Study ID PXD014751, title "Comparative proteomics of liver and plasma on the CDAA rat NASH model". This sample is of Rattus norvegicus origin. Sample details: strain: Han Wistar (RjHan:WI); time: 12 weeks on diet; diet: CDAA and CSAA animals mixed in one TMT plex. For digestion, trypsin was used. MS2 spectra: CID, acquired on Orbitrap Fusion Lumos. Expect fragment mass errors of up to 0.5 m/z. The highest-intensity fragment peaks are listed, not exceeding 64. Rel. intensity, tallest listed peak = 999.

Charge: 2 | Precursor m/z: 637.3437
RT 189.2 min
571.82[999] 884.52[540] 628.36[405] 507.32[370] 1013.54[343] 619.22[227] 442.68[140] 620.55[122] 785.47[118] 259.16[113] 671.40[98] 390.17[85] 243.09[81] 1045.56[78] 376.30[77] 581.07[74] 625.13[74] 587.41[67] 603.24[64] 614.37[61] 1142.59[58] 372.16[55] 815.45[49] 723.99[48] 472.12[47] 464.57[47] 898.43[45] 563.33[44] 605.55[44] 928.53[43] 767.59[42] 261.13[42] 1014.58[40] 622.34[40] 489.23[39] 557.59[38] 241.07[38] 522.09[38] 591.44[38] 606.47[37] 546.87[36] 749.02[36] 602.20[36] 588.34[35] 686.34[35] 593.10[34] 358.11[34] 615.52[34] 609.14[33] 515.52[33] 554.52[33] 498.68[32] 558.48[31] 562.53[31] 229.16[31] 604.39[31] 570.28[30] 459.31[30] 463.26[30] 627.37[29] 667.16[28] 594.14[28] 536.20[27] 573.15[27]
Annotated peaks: 243.09 [y2-H2O], 259.16 [a1], 261.13 [y2], 390.17 [y3], 489.23 [y4], 603.24 [y5], 604.39 [y5 iso1], 628.36 [parent-H2O^2], 671.40 [b5], 785.47 [b6], 884.52 [b7], 1013.54 [b8], 1014.58 [b8 iso1], 1142.59 [b9]
Top hit: (tmt)-GLGDVNVEEL
Est. probability: 0.99
Could also be: none
Mods: a TMT 6/10/11-plex tag on the N-terminus | Molecular formula: C52[13C]4H93N12[15N]O20 | Mass error: -2.8 ppm | Explained intensity: 36% | Source protein: Phosphoenolpyruvate carboxykinase, cytosolic [GTP] (Pck1, P07379) | Position in protein: 568-577 | Termini: one end was not made by the enzyme